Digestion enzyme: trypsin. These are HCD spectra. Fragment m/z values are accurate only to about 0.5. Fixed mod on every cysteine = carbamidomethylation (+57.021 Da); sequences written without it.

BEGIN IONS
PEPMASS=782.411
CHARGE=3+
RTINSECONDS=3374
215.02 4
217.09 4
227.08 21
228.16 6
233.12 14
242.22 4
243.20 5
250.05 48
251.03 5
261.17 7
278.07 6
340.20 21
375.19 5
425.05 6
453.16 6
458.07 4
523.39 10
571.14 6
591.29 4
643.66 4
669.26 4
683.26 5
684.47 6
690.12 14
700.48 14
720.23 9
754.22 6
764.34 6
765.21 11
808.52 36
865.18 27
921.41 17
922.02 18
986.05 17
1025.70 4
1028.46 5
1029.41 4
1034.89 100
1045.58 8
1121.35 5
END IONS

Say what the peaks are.
591.29 (y4), 720.23 (y5), 1045.58 (y8), 523.39 (y8^2+), 700.48 (y11^2+), 765.21 (y12^2+), 808.52 (y13^2+), 865.18 (y14^2+), 921.41 (y15^2+), 986.05 (y16^2+), 1034.89 (y17^2+), 690.12 (y17^3+), 278.07 (b2), 375.19 (b3), 1028.46 (y8-NH3), 1025.70 (y17-H2O^2+), 261.17 (b2-NH3), 250.05 (a2), 1029.41 (y8-NH3 13C)

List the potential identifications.
NYPELISELQIPLDEYPRR
Match confidence: secure

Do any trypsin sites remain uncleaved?
1, namely after R18.

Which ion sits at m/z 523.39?
Peak m/z 523.39 -> y8^2+: the last 8 residues (PLDEYPRR), charge 2+.

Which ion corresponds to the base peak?
The identity of the m/z 1034.89 peak is y17^2+: the last 17 residues (PELISELQIPLDEYPRR), charge 2+.

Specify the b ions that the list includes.
b2 and b3.